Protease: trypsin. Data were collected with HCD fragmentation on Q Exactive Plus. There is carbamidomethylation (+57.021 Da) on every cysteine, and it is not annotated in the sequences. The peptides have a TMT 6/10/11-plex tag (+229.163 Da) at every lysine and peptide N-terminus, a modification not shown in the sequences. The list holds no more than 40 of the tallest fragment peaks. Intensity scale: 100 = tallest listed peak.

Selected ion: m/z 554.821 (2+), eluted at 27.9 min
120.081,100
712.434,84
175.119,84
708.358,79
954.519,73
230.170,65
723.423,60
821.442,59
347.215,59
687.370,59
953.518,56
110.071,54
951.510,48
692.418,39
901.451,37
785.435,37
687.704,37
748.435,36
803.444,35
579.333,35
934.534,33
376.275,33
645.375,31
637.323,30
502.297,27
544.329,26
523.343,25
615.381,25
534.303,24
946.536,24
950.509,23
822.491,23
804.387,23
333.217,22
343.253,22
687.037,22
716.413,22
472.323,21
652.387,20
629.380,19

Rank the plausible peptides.
* MFEAIIR, probability 98%

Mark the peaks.
120.081: imm. F; 175.119: y1+; 230.170: tag ion; 333.217: a1+; 472.323: y4+; 637.323: b3+; 708.358: b4+; 748.435: y6+; 821.442: b5+; 934.534: b6+